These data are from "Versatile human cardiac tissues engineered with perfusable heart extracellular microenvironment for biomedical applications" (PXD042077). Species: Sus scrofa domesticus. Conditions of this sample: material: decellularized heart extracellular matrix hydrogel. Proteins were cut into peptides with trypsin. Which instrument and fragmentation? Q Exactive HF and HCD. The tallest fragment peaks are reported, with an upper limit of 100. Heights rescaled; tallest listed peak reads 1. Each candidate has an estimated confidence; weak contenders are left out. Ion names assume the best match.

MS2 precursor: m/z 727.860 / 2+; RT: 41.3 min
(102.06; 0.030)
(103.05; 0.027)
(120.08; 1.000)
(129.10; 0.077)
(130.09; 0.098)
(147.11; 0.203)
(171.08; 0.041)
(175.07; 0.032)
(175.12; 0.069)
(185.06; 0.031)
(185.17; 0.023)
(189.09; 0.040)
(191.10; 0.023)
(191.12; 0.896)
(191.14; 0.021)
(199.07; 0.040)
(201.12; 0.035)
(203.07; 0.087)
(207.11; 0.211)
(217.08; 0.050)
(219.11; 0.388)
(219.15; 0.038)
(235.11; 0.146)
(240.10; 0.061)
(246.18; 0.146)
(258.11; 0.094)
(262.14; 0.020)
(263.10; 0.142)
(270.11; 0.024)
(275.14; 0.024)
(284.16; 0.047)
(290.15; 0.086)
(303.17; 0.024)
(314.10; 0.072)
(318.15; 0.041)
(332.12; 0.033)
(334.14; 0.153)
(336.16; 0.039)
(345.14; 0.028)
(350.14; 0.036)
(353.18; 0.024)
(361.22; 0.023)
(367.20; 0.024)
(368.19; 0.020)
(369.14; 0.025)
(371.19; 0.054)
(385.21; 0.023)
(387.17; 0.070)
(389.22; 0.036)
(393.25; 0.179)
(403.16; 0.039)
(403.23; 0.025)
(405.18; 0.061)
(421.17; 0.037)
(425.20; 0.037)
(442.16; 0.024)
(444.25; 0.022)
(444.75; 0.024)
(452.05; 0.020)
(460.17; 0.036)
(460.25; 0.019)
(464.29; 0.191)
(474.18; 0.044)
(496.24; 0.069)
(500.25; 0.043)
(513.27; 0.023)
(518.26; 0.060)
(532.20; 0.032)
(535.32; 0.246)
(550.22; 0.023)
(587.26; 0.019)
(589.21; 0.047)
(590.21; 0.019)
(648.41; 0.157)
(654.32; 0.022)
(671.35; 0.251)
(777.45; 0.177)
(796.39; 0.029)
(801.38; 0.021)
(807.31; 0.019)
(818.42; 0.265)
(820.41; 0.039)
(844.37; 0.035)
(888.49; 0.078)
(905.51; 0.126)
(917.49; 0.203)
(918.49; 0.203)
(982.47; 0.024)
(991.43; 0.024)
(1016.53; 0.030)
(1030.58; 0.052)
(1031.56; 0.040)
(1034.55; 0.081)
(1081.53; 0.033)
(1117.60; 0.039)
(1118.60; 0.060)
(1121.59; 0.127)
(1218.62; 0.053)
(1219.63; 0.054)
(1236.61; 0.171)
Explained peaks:
147.11,y1 +K
246.18,y2 +V
393.25,y3 +F
464.29,y4 +A
535.32,y5 +A
648.41,y6 +I
777.45,y7 +E
905.51,y8 +Q
1034.55,y9 +E
1121.59,y10 +S
1236.61,y11 +D
219.11,b2 +AF
334.14,b3 +D
421.17,b4 +S
550.22,b5 +E
807.31,b7 +QE
129.10,y1-H2O
130.09,y1-NH3
888.49,y8-NH3
444.25,y8-H2O^2
532.20,b5-H2O
191.12,a2
175.07,int(DS-CO)
185.06,int(DS-H2O)
189.09,int(SE-CO)
199.07,int(SE-H2O)
203.07,int(DS)
217.08,int(SE)
235.11,int(FD-CO)
240.10,int(EQ-H2O)
258.11,int(EQ)
263.10,int(FD)
290.15,int(AAF)
345.14,int(SEQ)
350.14,int(FDS)
353.18,int(QEI-H2O)
371.19,int(QEI)
385.21,int(EIAA)
389.22,int(AAFV)
403.23,int(IAAF)
460.17,int(DSEQ)
474.18,int(SEQE)
102.06,imm E
120.08,imm F
444.75,y8-H2O^2 13C
Shortlist:
- AFDSEQEIAAFVK - 99%
PTMs: none; Explained intensity: 66%; Bonds covered: 11 of 12; Stretches of unproven order: A1-F2